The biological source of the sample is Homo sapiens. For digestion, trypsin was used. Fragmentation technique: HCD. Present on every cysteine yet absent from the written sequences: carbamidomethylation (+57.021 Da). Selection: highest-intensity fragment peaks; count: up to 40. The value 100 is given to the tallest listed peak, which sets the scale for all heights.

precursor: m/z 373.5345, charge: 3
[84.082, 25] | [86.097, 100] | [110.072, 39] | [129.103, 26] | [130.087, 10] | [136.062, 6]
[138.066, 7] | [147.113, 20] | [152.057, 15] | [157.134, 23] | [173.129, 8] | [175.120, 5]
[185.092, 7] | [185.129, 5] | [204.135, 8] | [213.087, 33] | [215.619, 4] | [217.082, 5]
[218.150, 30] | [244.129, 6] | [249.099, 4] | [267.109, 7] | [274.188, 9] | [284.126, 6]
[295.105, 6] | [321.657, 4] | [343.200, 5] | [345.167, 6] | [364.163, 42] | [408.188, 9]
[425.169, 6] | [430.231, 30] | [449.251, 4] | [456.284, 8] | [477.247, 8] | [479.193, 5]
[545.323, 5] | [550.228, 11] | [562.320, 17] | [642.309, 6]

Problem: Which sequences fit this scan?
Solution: KDVIIADCGK - 99%

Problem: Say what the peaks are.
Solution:
- immonium L/I, 86.097
- y3, 364.163
- y1-H2O, 129.103
- immonium K-NH3, 84.082
- y1, 147.113
- y5, 550.228
- y1-NH3, 130.087
- b4, 456.284
- y2, 204.135
- y5-NH3++, 267.109
- b2, 244.129
- y4, 479.193
- b3, 343.200

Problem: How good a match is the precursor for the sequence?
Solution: Against the calculated m/z of 373.5340, the error is +1.4 ppm.

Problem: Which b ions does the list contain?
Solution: b2, b3 and b4.

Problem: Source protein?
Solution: Peptidyl-prolyl cis-trans isomerase B (PPIB, P23284), residues 195 to 204.

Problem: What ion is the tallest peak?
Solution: The ion observed at m/z 86.097 is immonium L/I. It represents the immonium ion of leucine or isoleucine.